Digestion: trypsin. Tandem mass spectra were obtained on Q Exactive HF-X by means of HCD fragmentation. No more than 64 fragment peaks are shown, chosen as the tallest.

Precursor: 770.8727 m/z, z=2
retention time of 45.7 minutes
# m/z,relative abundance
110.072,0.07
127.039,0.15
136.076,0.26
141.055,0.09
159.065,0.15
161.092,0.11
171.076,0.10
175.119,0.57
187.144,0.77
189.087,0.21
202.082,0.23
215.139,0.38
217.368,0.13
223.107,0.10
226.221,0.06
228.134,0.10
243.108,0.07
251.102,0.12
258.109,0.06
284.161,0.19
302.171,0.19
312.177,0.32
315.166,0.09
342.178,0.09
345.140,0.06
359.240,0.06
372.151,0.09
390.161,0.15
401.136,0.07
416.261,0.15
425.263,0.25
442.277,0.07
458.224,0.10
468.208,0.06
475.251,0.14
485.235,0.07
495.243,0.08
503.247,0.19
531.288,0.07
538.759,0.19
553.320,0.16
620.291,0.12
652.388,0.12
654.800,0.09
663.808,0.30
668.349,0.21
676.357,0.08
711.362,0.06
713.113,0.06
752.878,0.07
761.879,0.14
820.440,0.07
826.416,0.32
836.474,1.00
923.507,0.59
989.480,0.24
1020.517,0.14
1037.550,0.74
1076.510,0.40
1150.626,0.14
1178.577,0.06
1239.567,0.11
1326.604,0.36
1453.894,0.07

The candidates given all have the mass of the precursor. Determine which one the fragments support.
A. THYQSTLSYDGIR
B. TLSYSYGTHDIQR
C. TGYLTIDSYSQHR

TLSYSYGTHDIQR, listed as B. Count the b and y ions that match: 1 for A, 15 for B and 3 for C.

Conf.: high, 99%
Fragment matches: 187.144 (a2), 175.119 (y1), 1076.510 (y9), 215.139 (b2), 1326.604 (y11), 826.416 (y7), 663.808 (y11²⁺), 136.076 (immonium Y), 989.480 (y8), 668.349 (y5), 538.759 (y9²⁺), 284.161 (b3-H2O), 302.171 (b3), 416.261 (y3), 251.102 (int. SY), 620.291 (y10²⁺), 1239.567 (y10), 223.107 (int. SY-CO), 654.800 (y11-H2O²⁺), 495.243 (y8²⁺), 531.288 (y4), 110.072 (immonium H)